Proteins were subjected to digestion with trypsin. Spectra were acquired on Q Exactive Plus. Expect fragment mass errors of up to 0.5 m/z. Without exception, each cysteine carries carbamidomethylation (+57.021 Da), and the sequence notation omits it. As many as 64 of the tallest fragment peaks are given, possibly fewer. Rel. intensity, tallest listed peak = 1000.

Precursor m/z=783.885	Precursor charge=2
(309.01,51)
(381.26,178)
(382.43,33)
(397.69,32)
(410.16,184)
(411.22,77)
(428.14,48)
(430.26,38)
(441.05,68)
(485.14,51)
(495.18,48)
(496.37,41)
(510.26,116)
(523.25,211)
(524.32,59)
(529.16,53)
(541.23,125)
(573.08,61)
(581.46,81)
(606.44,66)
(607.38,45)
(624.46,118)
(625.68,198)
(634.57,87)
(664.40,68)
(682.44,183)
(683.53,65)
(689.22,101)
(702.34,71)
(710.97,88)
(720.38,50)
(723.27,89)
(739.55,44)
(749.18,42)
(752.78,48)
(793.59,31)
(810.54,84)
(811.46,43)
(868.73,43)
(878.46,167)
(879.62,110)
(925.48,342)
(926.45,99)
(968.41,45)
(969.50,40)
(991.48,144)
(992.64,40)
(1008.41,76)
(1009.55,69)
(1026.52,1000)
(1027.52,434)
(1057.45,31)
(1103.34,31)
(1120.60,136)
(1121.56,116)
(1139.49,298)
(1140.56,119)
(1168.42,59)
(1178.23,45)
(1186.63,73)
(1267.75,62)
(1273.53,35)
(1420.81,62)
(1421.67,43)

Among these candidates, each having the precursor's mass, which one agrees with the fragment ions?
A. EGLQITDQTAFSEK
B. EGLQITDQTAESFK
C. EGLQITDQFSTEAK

Answer: B

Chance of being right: 99%
Fragment annotation:
381.26 y3
510.26 y4
581.46 y5
682.44 y6
810.54 y7
925.48 y8
1026.52 y9
1139.49 y10
1267.75 y11
634.57 y11++
428.14 b4
541.23 b5
1057.45 b10
1186.63 b11
1273.53 b12
664.40 y6-H2O
1008.41 y9-H2O
410.16 b4-H2O
523.25 b5-H2O
624.46 b6-H2O
739.55 b7-H2O
968.41 b9-H2O
382.43 y3 isotope
683.53 y6 isotope
811.46 y7 isotope
926.45 y8 isotope
1027.52 y9 isotope
1140.56 y10 isotope